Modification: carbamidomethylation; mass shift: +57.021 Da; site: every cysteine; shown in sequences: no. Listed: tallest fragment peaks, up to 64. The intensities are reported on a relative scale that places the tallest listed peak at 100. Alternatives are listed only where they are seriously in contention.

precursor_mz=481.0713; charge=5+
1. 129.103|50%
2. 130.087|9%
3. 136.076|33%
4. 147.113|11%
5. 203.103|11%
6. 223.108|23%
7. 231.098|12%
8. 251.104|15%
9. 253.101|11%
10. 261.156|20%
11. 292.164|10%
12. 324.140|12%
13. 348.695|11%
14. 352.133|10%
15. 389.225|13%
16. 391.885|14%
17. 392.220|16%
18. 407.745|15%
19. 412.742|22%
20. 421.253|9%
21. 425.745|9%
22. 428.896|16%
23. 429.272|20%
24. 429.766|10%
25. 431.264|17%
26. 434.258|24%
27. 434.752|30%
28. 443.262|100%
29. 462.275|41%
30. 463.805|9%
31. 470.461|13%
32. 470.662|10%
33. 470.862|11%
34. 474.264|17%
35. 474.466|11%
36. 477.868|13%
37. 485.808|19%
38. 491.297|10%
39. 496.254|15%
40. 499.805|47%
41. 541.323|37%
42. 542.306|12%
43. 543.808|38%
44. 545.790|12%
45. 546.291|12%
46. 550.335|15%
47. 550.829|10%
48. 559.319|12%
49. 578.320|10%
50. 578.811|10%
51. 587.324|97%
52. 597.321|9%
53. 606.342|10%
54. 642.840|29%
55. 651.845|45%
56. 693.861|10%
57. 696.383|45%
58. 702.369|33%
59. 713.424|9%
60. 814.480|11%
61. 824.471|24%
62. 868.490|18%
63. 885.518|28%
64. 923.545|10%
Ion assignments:
mz,ion
147.11,y1 +K
261.16,y2 +N
431.26,y4 +GL
559.32,y5 +Q
696.38,y6 +H
348.70,y6 2+
824.47,y7 +K
412.74,y7 2+
923.55,y8 +V
462.28,y8 2+
543.81,y9 2+ +Y
587.32,y10 2+ +S
391.89,y10 3+
651.85,y11 2+ +E
702.37,y12 2+ +T
814.48,b7
407.75,b7 2+
885.52,b8 +A
443.26,b8 2+
499.81,b9 2+ +L
129.10,y1-H2O
130.09,y1-NH3
578.32,y10-H2O 2+
578.81,y10-NH3 2+
642.84,y11-H2O 2+
693.86,y12-NH3 2+
292.16,b5-NH3 2+
868.49,b8-NH3
434.26,b8-H2O 2+
434.75,b8-NH3 2+
541.32,b10-H2O 2+
606.34,b11-NH3 2+
203.10,internal TE-CO
223.11,internal SY-CO
231.10,internal TE
251.10,internal SY
136.08,immonium Y
392.22,y10 3+ 13C
Peptide matches:
1) KIRSDLTALTESYVKHQGLNK, 0.99
Modified residues: none
Explained intensity: 76%
Source protein: Ciliary neurotrophic factor (CNTF, P26441)
Position in protein: 26-46
Organism: Homo sapiens

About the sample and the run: The sample was sourced from Homo sapiens. The sample was digested using trypsin. Precursor fragmentation: HCD.